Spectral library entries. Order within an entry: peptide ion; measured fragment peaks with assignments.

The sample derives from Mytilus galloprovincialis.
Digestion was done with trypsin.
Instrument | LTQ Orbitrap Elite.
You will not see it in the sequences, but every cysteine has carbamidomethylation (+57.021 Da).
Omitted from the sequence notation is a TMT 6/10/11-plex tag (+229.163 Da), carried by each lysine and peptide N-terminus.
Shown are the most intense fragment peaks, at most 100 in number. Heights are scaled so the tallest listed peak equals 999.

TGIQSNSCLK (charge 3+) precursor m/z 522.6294
100.787  29
101.071  64 <immonium Q>
102.055  75
110.071  188
120.081  128
122.087  27
125.439  25
133.043  62 <immonium C(cam)>
136.076  83
141.103  40
148.725  25
150.797  28
153.066  29
155.126  27
157.133  62
169.992  30
174.102  36
175.119  40
175.156  41
183.133  31
186.292  31
188.160  29
230.170  528 <cleaved tag>
243.313  30
248.181  33
248.258  35
251.248  999
253.254  609
254.505  40
255.249  266
259.262  186
261.626  33
275.373  40
276.528  32
276.946  31
282.974  47
285.476  32
288.204  57
311.582  51
331.219  52 <b1>
331.255  39
376.276  343 <y1>
386.560  37
388.240  237 <b2>
417.697  34
425.584  38
433.435  42
438.723  37
447.631  38
455.323  41
473.330  178 <a3>
489.361  127 <y2>
501.324  261 <b3>
508.014  39
526.578  52
571.457  43
582.054  38
594.184  39
629.384  138 <b4>
649.391  94 <y3>
713.093  46
728.880  46
781.986  53
887.569  61
955.684  65
1148.341  64
1171.026  62
1214.714  60
1303.600  60
1321.995  59
1362.981  63
1428.140  70
1428.683  61
1432.473  67
Certainty: secure